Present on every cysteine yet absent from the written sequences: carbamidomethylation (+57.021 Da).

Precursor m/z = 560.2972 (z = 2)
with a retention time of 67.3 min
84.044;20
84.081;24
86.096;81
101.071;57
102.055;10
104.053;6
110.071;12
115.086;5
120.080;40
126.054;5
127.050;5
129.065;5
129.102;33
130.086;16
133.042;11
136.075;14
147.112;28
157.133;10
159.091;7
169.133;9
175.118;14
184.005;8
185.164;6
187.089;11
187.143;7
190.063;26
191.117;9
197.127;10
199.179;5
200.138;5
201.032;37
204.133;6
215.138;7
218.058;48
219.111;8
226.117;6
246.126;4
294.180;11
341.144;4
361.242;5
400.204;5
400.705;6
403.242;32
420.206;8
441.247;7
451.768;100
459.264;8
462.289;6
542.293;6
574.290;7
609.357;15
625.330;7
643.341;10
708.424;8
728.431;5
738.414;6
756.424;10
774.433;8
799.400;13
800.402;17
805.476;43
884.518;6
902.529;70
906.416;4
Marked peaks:
  451.768 y8^2
  86.096 immonium L/I
  902.529 y8
  218.058 b2
  805.476 y7
  120.080 immonium F
  129.102 y1-H2O
  403.242 y7^2
  147.112 y1
  190.063 a2
  84.081 immonium K-NH3
  130.086 y1-NH3
  609.357 y5
  133.042 immonium C(cam)
  294.180 internal PPV
  197.127 internal PV
  643.341 internal PPVFTT
  169.133 internal PV-CO
  708.424 y6
  441.247 internal PPVF
  187.143 internal TL-CO
  215.138 internal TL
  542.293 internal PPVFT
  462.289 y4
  884.518 y8-H2O
  361.242 y3
Suggested sequence: GCPPVFTTLK
ID confidence: very strong
Modified residues: only the fixed ones; Precursor mass error: +0.4 ppm; Explained intensity: 63%; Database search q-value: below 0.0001; Order not fixed by the main ion series: G1-C2, T8-L9

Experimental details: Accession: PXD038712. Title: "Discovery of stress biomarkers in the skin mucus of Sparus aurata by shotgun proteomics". Species sampled: Sparus aurata. Recorded for this sample: material: skin mucus; treatment: hypoxia. The sample was digested using trypsin. Instrument | Q Exactive.